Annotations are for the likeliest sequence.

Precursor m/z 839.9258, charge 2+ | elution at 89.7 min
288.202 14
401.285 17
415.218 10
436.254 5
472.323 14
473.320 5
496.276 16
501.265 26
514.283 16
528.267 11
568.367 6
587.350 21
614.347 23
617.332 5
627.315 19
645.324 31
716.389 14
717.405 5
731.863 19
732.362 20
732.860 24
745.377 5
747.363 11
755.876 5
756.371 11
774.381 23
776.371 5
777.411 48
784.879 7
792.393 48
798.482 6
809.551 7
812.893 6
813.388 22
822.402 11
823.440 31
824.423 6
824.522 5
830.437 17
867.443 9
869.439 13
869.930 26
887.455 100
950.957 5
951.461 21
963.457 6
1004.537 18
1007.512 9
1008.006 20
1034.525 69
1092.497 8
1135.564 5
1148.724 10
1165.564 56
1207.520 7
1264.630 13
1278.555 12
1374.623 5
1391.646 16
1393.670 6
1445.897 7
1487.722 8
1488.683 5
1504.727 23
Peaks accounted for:
288.202 y2
401.285 y3
472.323 y4
587.350 y5
716.389 y6
830.437 y7
887.455 y8
1034.525 y9
1165.564 y10
1264.630 y11
1393.670 y12
732.860 y13^2
415.218 b4
514.283 b5
645.324 b6
792.393 b7
963.457 b9
1092.497 b10
1207.520 b11
1278.555 b12
1391.646 b13
1504.727 b14
869.439 y8-H2O
496.276 b5-H2O
627.315 b6-H2O
774.381 b7-H2O
1374.623 b13-NH3
617.332 a6
Sequences that fit:
  TLAEVMFGNEDALIR (confidence 99%)
PTMs: none | Elemental formula: C73H119N19O24S | Theoretical neutral mass: 1677.8396 Da | Precursor error: -1.5 ppm | Bonds covered: 13 of 14 | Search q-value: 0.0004 | Residues whose order the peaks leave open: T1-L2

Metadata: Peptides were generated by digestion with trypsin. MS/MS on LTQ Orbitrap Velos, fragmentation by CID.